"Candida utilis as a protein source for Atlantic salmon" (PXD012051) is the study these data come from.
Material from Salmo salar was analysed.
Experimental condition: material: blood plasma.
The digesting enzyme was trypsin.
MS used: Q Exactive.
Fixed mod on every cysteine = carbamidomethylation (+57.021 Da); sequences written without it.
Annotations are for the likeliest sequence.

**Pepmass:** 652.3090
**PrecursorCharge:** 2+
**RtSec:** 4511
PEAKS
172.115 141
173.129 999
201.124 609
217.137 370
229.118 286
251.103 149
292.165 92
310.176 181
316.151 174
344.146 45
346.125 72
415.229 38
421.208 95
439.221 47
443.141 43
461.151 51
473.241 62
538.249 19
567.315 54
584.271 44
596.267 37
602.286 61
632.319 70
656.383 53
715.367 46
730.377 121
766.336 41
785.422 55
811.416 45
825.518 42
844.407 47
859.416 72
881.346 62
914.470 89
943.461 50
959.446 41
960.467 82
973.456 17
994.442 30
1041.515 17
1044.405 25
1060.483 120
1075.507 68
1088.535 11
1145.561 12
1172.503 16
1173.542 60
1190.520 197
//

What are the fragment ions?
310.176 y2 | 439.221 y3 | 567.315 y4 | 730.377 y5 | 859.416 y6 | 960.467 y7 | 538.249 y8^2 | 1190.520 y9 | 229.118 b2 | 344.146 b3 | 994.442 b8 | 292.165 y2-H2O | 421.208 y3-H2O | 1172.503 y9-H2O | 201.124 a2 | 316.151 a3 | 346.125 internal DTE | 461.151 internal DDTE | 584.271 internal YKEY

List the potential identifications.
#1 LDDTEYKEYK [confident, 99%]

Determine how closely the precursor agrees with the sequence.
The theoretical m/z is 652.3063, which gives an error of +4.2 ppm.